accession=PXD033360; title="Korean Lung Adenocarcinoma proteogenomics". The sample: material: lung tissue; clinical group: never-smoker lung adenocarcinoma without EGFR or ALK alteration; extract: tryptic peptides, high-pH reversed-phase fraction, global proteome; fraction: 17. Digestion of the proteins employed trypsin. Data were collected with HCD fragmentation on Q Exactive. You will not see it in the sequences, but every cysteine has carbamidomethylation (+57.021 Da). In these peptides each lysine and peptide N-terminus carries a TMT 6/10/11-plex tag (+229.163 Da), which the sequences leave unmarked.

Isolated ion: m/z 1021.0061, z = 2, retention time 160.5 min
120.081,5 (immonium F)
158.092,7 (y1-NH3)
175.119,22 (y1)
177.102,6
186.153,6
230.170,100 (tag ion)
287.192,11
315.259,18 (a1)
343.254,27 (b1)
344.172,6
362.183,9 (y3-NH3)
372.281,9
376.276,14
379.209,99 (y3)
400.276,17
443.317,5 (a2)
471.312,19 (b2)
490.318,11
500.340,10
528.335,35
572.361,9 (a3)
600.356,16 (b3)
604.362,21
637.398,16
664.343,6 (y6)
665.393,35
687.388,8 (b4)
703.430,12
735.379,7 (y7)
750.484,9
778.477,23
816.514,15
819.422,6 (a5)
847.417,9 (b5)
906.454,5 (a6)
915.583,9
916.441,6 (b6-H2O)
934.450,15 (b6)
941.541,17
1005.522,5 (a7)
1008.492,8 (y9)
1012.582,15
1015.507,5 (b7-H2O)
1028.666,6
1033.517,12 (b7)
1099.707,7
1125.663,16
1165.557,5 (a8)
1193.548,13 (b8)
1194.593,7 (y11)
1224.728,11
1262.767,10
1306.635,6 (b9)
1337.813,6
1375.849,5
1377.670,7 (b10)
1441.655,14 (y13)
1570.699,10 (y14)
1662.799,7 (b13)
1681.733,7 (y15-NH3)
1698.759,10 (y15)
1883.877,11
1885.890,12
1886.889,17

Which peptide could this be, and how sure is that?
LQESCSVCLAGLDGFR
Est. probability: 99%

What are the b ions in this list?
b1, b2, b3, b4, b5, b6, b7, b8, b9, b10 and b13.